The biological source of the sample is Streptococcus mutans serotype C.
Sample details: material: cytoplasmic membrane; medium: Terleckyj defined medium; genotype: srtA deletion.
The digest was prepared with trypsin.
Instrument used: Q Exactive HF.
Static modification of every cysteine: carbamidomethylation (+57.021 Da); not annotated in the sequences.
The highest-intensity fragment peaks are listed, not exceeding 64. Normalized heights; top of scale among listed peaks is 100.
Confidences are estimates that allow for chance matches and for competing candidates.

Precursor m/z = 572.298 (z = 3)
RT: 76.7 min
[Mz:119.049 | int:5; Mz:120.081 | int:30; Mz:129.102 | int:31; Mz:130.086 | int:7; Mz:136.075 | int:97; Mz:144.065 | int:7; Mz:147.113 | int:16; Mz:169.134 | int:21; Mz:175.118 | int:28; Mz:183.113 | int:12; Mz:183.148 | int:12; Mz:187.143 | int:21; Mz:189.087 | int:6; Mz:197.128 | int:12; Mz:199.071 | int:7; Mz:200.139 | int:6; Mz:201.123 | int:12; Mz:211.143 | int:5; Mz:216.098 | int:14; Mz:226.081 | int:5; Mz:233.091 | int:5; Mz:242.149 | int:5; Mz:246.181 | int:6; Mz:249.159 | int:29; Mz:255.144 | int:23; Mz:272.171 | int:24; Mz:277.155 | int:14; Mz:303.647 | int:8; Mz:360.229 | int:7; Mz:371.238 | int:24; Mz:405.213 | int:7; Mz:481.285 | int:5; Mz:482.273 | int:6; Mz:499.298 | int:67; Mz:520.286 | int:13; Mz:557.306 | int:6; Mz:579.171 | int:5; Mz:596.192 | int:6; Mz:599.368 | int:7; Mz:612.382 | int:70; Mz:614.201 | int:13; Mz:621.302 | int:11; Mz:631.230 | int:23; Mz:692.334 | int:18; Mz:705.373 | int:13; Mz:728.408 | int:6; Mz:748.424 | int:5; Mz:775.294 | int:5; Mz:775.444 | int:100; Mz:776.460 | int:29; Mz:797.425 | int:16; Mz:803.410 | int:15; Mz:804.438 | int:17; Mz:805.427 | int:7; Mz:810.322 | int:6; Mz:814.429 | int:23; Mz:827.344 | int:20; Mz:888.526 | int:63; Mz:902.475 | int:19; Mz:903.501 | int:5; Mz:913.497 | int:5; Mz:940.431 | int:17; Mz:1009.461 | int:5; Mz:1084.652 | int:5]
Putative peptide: TNENGDPVLYIQVPR (prob. 99%)
Modifications: none | Formula: C75H119N21O25 | Theoretical neutral mass: 1713.8686 Da | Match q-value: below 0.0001 | Protein: Dextranase (dexA, Q54443) | Location: 709-723 | Organism: Streptococcus mutans | Observed mass: 1713.872 Da
Fragment matches: 775.444 [y_6], 136.075 [Imm-Y], 612.382 [y_5], 499.298 [y_4], 888.526 [y_7], 249.159 [int LY-28], 175.118 [y_1], 272.171 [y_2], 371.238 [y_3], 631.230 [b_6], 255.144 [y_2-17], 169.134 [int PV-28], 827.344 [b_8], 940.431 [b_9], 216.098 [b_2], 277.155 [int LY], 614.201 [b_6-17], 197.128 [int PV], 199.071 [b_2-17], 405.213 [int YIQ], 482.273 [y_4-17], 810.322 [b_8-17], 242.149 [int IQ], 481.285 [y_4-18], 1084.652 [y_9]
Probably co-isolated: RVLVMESVADELVEK (3+), giving 147.113 [y_1], 599.368 [b_5], 728.408 [b_6], 803.410 [y_7], 902.475 [y_8]